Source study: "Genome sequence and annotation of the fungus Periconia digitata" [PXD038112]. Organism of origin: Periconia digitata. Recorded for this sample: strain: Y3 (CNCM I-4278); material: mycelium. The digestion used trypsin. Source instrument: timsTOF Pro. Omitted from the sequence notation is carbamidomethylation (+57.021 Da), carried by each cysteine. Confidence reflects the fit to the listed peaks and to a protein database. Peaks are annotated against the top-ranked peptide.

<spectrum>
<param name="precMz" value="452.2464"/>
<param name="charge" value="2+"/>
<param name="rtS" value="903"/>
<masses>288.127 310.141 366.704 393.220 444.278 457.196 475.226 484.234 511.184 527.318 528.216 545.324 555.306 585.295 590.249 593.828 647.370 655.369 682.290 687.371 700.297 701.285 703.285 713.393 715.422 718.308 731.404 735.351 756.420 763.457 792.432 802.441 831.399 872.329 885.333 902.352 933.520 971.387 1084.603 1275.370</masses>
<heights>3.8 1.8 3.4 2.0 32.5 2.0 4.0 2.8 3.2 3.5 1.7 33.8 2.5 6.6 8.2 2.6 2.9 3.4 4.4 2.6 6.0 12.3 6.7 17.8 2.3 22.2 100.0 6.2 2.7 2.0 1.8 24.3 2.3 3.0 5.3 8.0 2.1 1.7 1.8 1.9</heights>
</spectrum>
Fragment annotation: y7-NH3++ 393.22; y4 444.28; y5-H2O 527.32; y5 545.32; y6-H2O 713.39; y6 731.40; y7 802.44
Peptide: TAWTPVTK (very strong)
Modified residues: none | Formula: C42H66N10O12 | Calculated mass: 902.4862 Da | Matched intensity: 60% | From protein: NADH dehydrogenase [ubiquinone] 1 alpha subcomplex subunit (PDIGIT_LOCUS6326, A0A9W4XIW3) | Protein positions: 128-135 | Species: Periconia digitata